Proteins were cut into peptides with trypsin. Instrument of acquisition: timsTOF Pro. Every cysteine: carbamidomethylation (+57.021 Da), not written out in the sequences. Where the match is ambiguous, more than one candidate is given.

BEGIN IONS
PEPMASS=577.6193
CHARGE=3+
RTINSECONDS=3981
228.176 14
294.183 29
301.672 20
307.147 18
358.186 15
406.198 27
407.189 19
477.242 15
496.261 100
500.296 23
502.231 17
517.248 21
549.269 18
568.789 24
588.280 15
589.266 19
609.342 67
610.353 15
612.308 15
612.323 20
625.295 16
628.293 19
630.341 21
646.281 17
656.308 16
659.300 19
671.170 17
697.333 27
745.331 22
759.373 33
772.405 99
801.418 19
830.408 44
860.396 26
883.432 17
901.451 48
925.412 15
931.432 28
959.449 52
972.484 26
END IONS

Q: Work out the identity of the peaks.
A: 294.183 is y2 +FK | 496.261 is y4 +AM | 609.342 is y5 +L | 772.405 is y6 +Y | 901.451 is y7 +E | 972.484 is y8 +A | 517.248 is b4 | 759.373 is b6 +LE | 830.408 is b7 +A | 959.449 is b8 +E | 883.432 is y7-H2O | 612.323 is b5-H2O | 407.189 is b7-NH3++ | 406.198 is EYL internal

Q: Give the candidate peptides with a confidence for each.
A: {"MKQELEAEYLAMFK": "high, 99%"}

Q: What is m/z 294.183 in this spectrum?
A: m/z 294.183 is y2: the last 2 residues (FK), charge 1+.

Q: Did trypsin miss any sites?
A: 1 skipped, after K2.